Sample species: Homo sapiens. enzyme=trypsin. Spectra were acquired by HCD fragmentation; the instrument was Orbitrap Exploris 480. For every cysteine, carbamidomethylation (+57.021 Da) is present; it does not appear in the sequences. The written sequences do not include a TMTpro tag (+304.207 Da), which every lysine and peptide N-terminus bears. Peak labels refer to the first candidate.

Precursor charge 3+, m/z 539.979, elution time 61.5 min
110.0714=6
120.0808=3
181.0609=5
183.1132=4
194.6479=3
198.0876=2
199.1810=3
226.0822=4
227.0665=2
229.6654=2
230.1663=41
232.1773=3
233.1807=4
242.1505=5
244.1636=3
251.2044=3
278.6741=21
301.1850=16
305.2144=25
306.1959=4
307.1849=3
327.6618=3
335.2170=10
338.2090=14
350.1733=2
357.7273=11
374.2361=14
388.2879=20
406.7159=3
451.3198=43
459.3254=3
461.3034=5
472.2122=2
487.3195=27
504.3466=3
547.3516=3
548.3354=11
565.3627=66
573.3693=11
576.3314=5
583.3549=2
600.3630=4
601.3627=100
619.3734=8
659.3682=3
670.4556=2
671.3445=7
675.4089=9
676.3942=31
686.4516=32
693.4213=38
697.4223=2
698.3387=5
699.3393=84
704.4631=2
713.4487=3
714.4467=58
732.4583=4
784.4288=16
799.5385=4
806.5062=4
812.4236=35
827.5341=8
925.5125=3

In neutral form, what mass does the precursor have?
1616.915 Da, found by subtracting 1.00728 from the m/z and multiplying the difference by 3.

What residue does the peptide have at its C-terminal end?
Lysine, symbol K.

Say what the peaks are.
451.3198 [y(1) +K] | 565.3627 [y(2) +N] | 693.4213 [y(3) +Q] | 806.5062 [y(4) +L] | 472.2122 [b(1) +S(ph)] | 699.3393 [b(3) +QV] | 812.4236 [b(4) +L] | 925.5125 [b(5) +L] | 547.3516 [y(2)-H2O] | 548.3354 [y(2)-NH3] | 675.4089 [y(3)-H2O] | 676.3942 [y(3)-NH3] | 601.3627 [b(3)-H3PO4] | 714.4467 [b(4)-H3PO4] | 827.5341 [b(5)-H3PO4] | 671.3445 [a(3)] | 784.4288 [a(4)] | 242.1505 [int LQ] | 305.2144 [whole tag]

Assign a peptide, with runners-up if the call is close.
S(ph)QVLLQNK
Estimated probability: 99%
Could also be: -